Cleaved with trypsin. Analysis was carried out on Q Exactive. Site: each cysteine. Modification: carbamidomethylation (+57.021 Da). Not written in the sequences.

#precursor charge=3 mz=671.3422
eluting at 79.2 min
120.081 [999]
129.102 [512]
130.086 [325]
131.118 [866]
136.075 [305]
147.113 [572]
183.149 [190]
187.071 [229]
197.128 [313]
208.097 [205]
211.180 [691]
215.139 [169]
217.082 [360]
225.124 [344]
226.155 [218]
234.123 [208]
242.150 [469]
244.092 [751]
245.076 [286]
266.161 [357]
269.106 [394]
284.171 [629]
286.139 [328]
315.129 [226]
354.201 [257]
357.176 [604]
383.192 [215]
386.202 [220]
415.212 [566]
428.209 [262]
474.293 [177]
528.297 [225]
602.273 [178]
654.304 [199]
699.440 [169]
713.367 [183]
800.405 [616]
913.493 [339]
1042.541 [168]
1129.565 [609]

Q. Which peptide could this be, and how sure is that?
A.
1) LQDAIGDAVSEISNAIMHK [0.99]

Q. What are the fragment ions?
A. {"int GDA": 244.09, "y2": 284.17, "y7": 800.41, "y10": 1129.57, "b3": 357.18, "y1": 147.11, "y3": 415.21, "y1-H2O": 129.10, "b2": 242.15, "y2-H2O": 266.16, "b2-NH3": 225.12, "y8": 913.49, "int IGD": 286.14, "y1-NH3": 130.09, "b4": 428.21, "int QDA": 315.13, "y4": 528.30, "int ISNA": 386.20, "y9": 1042.54}

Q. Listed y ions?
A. y1, y2, y3, y4, y7, y8, y9 and y10.

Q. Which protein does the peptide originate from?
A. AMP-binding enzyme family protein (TDE_2186, Q73KN1), residues 474 to 492.

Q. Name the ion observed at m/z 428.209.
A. The peak at m/z 428.209 comes from b4, that is, the first 4 residues (LQDA), charge 1+.